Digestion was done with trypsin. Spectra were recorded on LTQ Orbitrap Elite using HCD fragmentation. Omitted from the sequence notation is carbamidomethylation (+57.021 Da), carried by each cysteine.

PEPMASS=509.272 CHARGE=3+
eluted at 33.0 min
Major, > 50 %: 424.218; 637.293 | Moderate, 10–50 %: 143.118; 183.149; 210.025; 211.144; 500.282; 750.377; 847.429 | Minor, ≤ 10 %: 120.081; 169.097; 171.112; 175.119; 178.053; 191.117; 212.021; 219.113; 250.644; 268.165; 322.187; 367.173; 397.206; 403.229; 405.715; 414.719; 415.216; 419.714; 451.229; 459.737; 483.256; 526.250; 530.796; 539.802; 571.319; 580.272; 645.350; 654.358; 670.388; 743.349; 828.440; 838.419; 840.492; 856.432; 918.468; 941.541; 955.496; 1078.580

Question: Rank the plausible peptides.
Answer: AFTQHTGLVAPLDR (99%)

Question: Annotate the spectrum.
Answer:
120.081 → imm(F)
175.119 → y1
191.117 → a2
219.113 → b2
250.644 → y4++
268.165 → int(VAP)
367.173 → int(TQH)
397.206 → int(APLD)
403.229 → y3
419.714 → b8-H2O++
483.256 → y4-NH3
500.282 → y4
530.796 → y10-H2O++
539.802 → y10++
571.319 → y5
645.350 → y12-H2O++
654.358 → y12++
670.388 → y6
743.349 → b7
828.440 → a8
838.419 → b8-H2O
840.492 → y8
856.432 → b8
941.541 → y9
955.496 → b9